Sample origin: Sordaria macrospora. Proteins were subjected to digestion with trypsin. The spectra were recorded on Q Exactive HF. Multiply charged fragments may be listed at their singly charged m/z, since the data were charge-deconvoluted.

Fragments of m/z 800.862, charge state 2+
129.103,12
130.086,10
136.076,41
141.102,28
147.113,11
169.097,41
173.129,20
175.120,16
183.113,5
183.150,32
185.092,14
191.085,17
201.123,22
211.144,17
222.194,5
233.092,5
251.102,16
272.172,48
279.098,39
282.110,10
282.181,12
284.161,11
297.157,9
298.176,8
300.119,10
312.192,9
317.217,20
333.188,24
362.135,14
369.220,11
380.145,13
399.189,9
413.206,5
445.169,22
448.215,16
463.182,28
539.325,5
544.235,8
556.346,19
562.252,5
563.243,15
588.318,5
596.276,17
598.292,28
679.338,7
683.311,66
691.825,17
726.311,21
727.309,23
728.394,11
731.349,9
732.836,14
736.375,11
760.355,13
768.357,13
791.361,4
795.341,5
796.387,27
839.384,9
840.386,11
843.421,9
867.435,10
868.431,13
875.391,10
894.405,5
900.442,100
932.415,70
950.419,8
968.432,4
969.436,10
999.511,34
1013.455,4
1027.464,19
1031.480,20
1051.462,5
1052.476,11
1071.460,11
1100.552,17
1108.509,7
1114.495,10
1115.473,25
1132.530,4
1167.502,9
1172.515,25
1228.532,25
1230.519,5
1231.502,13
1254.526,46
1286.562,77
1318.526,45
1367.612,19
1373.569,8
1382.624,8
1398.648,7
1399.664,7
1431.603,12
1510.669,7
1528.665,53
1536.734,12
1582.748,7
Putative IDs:
* M[Oxidation]APITFEM[Oxidation]GVNC[Carbamidomethyl]AK, probable, 90%
Elemental formula: C67H109N17O22S3
Calculated mass: 1599.7095 Da
Bond coverage: 5 of 13
Protein match: Uncharacterized protein (SMACR_09071, A0A8S9A269)
Residues: 140-153
Protein's organism: Sordaria macrospora
Precursor neutral mass: 1599.709 Da
Residues the ladder does not order: M1-A2, P3-I4, F6-E7, M8-A13
Assigned peaks:
683.311 → y12-NH3++
1172.515 → y10+
201.123 → y2-NH3+
691.825 → y12++
191.085 → a2+
129.103 → y1-H2O+
1071.460 → y9+
147.113 → y1+
130.086 → y1-NH3+
731.349 → y7-CH4SO+
1382.624 → y12+
1108.509 → y10-CH4SO+
795.341 → y7+